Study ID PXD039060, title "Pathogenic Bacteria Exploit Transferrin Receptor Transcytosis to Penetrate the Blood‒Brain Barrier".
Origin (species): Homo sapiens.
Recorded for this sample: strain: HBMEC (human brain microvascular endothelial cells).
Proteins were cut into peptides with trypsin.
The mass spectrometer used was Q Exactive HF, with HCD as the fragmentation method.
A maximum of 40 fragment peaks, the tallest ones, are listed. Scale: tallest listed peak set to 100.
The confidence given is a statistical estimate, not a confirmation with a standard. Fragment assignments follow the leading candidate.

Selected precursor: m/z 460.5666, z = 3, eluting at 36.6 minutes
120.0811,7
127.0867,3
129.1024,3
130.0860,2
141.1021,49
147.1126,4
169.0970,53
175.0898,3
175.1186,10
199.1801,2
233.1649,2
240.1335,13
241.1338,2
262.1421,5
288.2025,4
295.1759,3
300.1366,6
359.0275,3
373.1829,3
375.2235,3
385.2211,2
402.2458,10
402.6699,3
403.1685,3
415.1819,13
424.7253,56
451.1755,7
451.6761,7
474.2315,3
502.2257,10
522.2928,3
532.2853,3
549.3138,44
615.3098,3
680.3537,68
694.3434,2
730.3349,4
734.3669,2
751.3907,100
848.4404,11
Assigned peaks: y1 (147.11); y2 (262.14); y3 (375.22); y4 (522.29); b3 (373.18); b4 (502.23); b5 (615.31); b6 (730.33); y1-H2O (129.10); y1-NH3 (130.09); a4 (474.23); imm. F (120.08)
Rank 1: TRDELDQFLDK 0.90
Mods: none
Formula: C59H94N16O22
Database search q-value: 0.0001
From protein: Ribosome biogenesis protein BOP1 (BOP1, Q14137)
Protein positions: 165-175
Organism: Homo sapiens
Neutral mass: 1378.678 Da
Likely also present: APAMFNIR, 2+, precursor 460.25. Ions: b2 (169.10); y1 (175.12); b3 (240.13); y2 (288.20); y3 (402.25); y4 (549.31); y5 (680.35); y6 (751.39); y7 (848.44)